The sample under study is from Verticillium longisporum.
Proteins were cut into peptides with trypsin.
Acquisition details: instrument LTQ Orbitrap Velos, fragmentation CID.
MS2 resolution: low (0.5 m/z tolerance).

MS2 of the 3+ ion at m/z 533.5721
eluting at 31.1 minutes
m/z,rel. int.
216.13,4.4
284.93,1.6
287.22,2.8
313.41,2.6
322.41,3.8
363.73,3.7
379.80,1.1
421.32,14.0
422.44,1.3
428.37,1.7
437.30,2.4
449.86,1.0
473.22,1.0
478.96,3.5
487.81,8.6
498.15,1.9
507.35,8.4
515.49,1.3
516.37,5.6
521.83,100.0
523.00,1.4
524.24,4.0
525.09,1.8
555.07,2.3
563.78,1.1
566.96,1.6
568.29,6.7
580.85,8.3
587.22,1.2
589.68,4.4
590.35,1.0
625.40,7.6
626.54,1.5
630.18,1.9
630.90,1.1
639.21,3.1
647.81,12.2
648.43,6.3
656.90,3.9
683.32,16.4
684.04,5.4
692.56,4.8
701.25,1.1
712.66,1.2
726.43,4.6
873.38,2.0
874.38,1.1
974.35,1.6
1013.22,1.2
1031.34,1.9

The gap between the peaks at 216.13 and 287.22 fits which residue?
With a residue mass of 71.04, alanine (A) matches the gap of 71.09.

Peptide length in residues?
The peptide is 14 residues long.

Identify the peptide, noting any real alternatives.
NTAWNNGDTGFVM(ox)R (99%)

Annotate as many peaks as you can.
216.13 [b2]; 287.22 [b3]; 313.41 [y5²⁺]; 363.73 [y6²⁺]; 421.32 [y3]; 422.44 [y3+i]; 437.30 [b8²⁺]; 478.96 [b9-H2O²⁺]; 487.81 [b9²⁺]; 516.37 [b10²⁺]; 568.29 [y4]; 580.85 [b11-H2O²⁺]; 625.40 [y5]; 626.54 [y5+i]; 647.81 [y11-H2O²⁺]; 656.90 [y11²⁺]; 683.32 [b6-H2O]; 692.56 [y12²⁺]; 726.43 [y6]; 873.38 [b8]; 874.38 [b8+i]

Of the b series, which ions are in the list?
b2, b3, b8, b9 and b10.

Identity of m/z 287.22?
At m/z 287.22: b3, corresponding to the first 3 residues (NTA), charge 1+.